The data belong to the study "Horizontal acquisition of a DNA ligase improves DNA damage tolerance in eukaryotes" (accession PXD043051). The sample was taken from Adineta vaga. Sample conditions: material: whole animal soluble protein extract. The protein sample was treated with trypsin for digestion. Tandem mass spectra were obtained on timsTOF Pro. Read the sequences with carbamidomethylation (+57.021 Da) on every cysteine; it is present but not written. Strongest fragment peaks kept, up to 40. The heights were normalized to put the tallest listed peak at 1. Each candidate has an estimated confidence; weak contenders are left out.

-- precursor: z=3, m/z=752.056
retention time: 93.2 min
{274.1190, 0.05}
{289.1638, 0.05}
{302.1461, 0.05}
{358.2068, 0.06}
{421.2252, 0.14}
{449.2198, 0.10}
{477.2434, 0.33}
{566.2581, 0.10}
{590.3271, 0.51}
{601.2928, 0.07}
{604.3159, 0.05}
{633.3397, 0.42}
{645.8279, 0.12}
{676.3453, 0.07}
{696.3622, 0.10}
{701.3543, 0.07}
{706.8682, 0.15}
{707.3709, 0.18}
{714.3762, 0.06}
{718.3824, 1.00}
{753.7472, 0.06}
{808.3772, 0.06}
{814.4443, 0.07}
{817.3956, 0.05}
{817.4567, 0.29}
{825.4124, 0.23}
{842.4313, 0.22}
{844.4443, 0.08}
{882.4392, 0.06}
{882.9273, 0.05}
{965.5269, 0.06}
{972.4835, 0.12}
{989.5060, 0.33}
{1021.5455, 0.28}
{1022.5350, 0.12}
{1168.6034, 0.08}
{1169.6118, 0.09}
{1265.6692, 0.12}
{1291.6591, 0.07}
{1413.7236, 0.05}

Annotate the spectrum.
- 289.1638: y2
- 449.2198: internal FPFG
- 477.2434: y4
- 590.3271: y5
- 601.2928: b6
- 633.3397: y11++
- 676.3453: internal PFGFVQ
- 696.3622: b7-H2O
- 701.3543: y6-NH3
- 706.8682: y12++
- 707.3709: y12++ M+1
- 714.3762: b7
- 718.3824: y6
- 814.4443: a8
- 817.4567: y7
- 825.4124: b8-NH3
- 842.4313: b8
- 972.4835: b9-NH3
- 989.5060: b9
- 1021.5455: y9
- 1168.6034: y10
- 1169.6118: y10 M+1
- 1265.6692: y11

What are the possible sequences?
{"TNGITNLQFPFGFVQLSTNR": "very high"}

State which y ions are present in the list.
y2, y4, y5, y6, y7, y9, y10, y11 and y12.

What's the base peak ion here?
The ion at m/z 718.3824 is y6, corresponding to the last 6 residues (QLSTNR), charge 1+.